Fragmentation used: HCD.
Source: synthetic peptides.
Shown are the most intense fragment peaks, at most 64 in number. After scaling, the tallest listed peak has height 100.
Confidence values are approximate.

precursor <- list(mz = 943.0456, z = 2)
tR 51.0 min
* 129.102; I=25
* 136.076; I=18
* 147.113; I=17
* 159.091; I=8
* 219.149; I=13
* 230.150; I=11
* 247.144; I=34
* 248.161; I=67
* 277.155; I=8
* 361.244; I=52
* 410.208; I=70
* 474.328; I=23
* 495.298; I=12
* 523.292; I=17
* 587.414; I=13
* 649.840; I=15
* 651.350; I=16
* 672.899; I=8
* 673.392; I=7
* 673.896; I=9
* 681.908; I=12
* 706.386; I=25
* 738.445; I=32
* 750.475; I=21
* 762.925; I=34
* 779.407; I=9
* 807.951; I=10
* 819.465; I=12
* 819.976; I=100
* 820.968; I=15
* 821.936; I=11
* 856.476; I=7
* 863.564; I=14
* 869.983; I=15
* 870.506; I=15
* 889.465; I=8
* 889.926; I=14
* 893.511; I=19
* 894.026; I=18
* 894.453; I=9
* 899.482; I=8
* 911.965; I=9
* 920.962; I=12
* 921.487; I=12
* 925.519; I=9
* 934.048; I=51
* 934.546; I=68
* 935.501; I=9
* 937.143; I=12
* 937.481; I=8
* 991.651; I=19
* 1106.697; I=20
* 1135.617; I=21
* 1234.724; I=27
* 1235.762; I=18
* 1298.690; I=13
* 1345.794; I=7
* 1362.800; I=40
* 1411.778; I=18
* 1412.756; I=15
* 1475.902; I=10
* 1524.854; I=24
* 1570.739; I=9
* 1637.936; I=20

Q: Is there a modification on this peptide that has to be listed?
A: No, none to report.

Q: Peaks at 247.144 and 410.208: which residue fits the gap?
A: Observed 163.064, residue mass 163.063, matched to tyrosine (Y).

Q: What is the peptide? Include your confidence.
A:
#1 VFYIQQDKIYLLLTK (confidence 0.99)

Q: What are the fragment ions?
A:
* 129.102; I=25 y1-H2O
* 136.076; I=18 Y immonium
* 147.113; I=17 y1
* 159.091; I=8 unknown
* 219.149; I=13 a2
* 230.150; I=11 y2-H2O
* 247.144; I=34 b2
* 248.161; I=67 y2
* 277.155; I=8 int(YI)
* 361.244; I=52 y3
* 410.208; I=70 b3
* 474.328; I=23 y4
* 495.298; I=12 a4
* 523.292; I=17 b4
* 587.414; I=13 y5
* 649.840; I=15 b10++
* 651.350; I=16 b5
* 672.899; I=8 y11-H2O++
* 673.392; I=7 y11-NH3++
* 673.896; I=9 y11-NH3++ isotope
* 681.908; I=12 y11++
* 706.386; I=25 b11++
* 738.445; I=32 y12++
* 750.475; I=21 y6
* 762.925; I=34 b12++
* 779.407; I=9 b6
* 807.951; I=10 unknown
* 819.465; I=12 b13++
* 819.976; I=100 y13++
* 820.968; I=15 unknown
* 821.936; I=11 unknown
* 856.476; I=7 unknown
* 863.564; I=14 y7
* 869.983; I=15 b14++
* 870.506; I=15 unknown
* 889.465; I=8 unknown
* 889.926; I=14 unknown
* 893.511; I=19 y14++
* 894.026; I=18 unknown
* 894.453; I=9 unknown
* 899.482; I=8 unknown
* 911.965; I=9 unknown
* 920.962; I=12 unknown
* 921.487; I=12 unknown
* 925.519; I=9 unknown
* 934.048; I=51 precursor-H2O++
* 934.546; I=68 precursor-H2O++ isotope
* 935.501; I=9 unknown
* 937.143; I=12 unknown
* 937.481; I=8 unknown
* 991.651; I=19 y8
* 1106.697; I=20 y9
* 1135.617; I=21 b9
* 1234.724; I=27 unknown
* 1235.762; I=18 unknown
* 1298.690; I=13 b10
* 1345.794; I=7 unknown
* 1362.800; I=40 y11
* 1411.778; I=18 b11
* 1412.756; I=15 unknown
* 1475.902; I=10 y12
* 1524.854; I=24 b12
* 1570.739; I=9 unknown
* 1637.936; I=20 b13

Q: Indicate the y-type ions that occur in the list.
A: y1, y2, y3, y4, y5, y6, y7, y8, y9, y11, y12, y13 and y14.

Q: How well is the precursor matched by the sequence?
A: m/z (calc) = 943.0453; error = +0.3 ppm.